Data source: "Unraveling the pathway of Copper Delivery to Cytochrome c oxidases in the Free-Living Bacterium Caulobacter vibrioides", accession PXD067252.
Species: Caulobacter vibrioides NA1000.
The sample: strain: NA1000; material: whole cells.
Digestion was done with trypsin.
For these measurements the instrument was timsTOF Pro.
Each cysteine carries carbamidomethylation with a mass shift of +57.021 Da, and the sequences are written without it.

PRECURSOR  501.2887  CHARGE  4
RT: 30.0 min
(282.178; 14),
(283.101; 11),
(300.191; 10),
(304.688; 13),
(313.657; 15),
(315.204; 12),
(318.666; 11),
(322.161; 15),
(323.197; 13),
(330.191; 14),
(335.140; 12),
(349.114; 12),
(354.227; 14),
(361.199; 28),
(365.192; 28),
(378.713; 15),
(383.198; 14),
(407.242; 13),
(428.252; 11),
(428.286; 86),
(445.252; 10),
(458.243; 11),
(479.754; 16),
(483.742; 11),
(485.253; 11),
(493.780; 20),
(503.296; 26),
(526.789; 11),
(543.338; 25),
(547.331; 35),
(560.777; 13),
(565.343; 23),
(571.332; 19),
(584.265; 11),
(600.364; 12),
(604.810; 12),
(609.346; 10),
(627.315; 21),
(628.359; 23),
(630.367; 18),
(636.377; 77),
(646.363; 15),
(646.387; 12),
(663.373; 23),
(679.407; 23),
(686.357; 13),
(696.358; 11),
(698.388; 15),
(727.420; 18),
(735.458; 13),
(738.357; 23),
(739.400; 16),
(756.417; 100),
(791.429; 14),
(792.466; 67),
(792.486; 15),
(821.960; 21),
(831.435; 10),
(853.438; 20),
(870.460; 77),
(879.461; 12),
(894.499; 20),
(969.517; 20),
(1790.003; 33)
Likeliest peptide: IVFGRPIGQNQGVAHPLAK
Estimated confidence: strong, 90%
Bond coverage: 8 of 18
Source protein: Acyl-CoA dehydrogenase (CCNA_02413, A0A0H3CC12)
Residues whose order the peaks leave open: G4-Q11, P16-K19
Fragment assignments: 361.199 is int(FGR) | 365.192 is int(GVAH) | 428.286 is y4 | 565.343 is y5 | 630.367 is y18^3+ | 636.377 is y6 | 735.458 is y7 | 792.466 is y8 | 821.960 is y16^2+ | 1790.003 is y17